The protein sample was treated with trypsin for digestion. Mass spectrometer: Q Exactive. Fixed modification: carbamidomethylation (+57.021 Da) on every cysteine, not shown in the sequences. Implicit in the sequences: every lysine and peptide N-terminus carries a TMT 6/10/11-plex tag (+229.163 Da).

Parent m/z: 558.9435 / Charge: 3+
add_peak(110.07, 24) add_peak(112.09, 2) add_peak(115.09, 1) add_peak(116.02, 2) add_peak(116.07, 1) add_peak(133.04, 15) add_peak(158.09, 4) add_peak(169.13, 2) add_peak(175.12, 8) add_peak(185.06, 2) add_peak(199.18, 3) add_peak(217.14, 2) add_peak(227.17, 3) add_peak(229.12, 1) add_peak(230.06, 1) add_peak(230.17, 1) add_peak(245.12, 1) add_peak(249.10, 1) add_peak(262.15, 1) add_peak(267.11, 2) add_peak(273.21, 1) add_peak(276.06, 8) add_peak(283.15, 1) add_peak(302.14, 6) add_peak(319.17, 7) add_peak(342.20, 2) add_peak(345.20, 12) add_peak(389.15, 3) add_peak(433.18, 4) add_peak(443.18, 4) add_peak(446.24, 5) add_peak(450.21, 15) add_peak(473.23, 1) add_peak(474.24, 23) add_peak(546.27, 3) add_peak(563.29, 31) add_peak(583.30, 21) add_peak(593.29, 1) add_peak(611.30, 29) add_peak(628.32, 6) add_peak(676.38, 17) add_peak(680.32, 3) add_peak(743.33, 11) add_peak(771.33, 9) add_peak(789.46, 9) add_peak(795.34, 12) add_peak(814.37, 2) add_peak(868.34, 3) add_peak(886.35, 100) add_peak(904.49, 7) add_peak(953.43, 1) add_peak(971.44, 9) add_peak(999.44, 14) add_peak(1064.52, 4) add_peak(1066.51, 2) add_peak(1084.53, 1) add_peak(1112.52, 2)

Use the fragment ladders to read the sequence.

From precursor m/z 558.9435 and charge 3+, the neutral mass comes to 1673.809 Da.

y ladder, read from the C-terminal end, beginning with water plus a proton (19.018):
y1 175.12: +156.10 = R
y2 262.15: +87.03 = S
y3 319.17: +57.02 = G
y4 450.21: +131.04 = M
y5 563.29: +113.08 = L/I
y6 676.38: +113.09 = L/I
y7 789.46: +113.08 = L/I
y8 904.49: +115.03 = D
y9 1064.52: +160.03 = C(+57.02)
Last y ion to MH+: 610.30 = a gap of unknown composition

Beginning at a proton (1.007), read the b ions from the N-terminus:
b1 345.20: +344.19 = D with the terminal +229.16
b2 474.24: +129.04 = E
b3 611.30: +137.06 = H
b4 771.33: +160.03 = C(+57.02)
b5 886.35: +115.02 = D
b6 999.44: +113.09 = L/I
b7 1112.52: +113.08 = L/I

It matches DEHCDLILMGSR, which is 1673.807 Da by calculation. Note that the steps do not separate L from I.

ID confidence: 99%
Fragment ions: H immonium at 110.07 | R-NH3 immonium at 112.09 | C(cam) immonium at 133.04 | y1-NH3 at 158.09 | y1 at 175.12 | int(LI-CO) at 199.18 | int(LI) at 227.17 | int(DL) at 229.12 | whole tag at 230.17 | y2-NH3 at 245.12 | int(EH-H2O) at 249.10 | y2 at 262.15 | int(EH) at 267.11 | int(CD) at 276.06 | y3-NH3 at 302.14 | y3 at 319.17 | int(DLI) at 342.20 | b1 at 345.20 | int(CDL) at 389.15 | y4-NH3 at 433.18 | a2 at 446.24 | y4 at 450.21 | b2 at 474.24 | y5-NH3 at 546.27 | y5 at 563.29 | a3 at 583.30 | b3-H2O at 593.29 | b3 at 611.30 | y6 at 676.38 | a4 at 743.33 | b4 at 771.33 | y7 at 789.46 | b5-H2O at 868.34 | b5 at 886.35 | y8 at 904.49 | a6 at 971.44 | b6 at 999.44 | y9 at 1064.52 | a7 at 1084.53 | b7 at 1112.52